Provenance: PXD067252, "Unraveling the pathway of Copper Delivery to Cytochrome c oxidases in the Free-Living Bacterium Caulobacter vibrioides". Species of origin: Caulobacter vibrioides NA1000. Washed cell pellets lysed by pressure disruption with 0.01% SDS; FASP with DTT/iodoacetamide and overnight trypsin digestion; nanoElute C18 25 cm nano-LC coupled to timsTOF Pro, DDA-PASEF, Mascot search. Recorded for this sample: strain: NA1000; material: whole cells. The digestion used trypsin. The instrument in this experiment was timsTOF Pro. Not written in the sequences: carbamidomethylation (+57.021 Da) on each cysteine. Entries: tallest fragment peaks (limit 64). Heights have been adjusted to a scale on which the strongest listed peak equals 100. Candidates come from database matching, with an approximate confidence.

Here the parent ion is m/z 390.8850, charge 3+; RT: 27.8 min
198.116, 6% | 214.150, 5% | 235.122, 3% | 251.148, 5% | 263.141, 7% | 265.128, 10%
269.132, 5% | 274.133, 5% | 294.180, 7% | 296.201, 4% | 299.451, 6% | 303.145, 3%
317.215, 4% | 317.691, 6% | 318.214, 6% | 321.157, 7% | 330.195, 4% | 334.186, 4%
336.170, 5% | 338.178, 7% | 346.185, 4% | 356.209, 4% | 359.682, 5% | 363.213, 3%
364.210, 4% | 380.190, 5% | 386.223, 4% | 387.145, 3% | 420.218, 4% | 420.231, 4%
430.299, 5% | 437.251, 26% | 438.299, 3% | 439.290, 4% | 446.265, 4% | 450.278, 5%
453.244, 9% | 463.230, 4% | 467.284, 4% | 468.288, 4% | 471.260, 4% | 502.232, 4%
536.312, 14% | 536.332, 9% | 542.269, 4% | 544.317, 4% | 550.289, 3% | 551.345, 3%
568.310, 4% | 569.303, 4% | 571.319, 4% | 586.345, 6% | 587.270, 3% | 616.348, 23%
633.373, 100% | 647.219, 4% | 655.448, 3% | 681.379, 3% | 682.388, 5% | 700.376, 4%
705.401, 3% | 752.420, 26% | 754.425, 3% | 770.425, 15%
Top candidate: FGPVHPVVYR
Conf.: firm
Modifications: none
Monoisotopic mass: 1169.6346 Da
Intensity explained: 42%
Bond coverage: 5 of 9
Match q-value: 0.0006
Residues whose order the peaks leave open: F1-V4, Y9-R10
Annotation:
321.157  y2-NH3+
334.186  internal PVH
338.178  y2+
420.218  y3-NH3+
437.251  y3+
536.312  y4+
616.348  y5-NH3+
633.373  y5+
770.425  y6+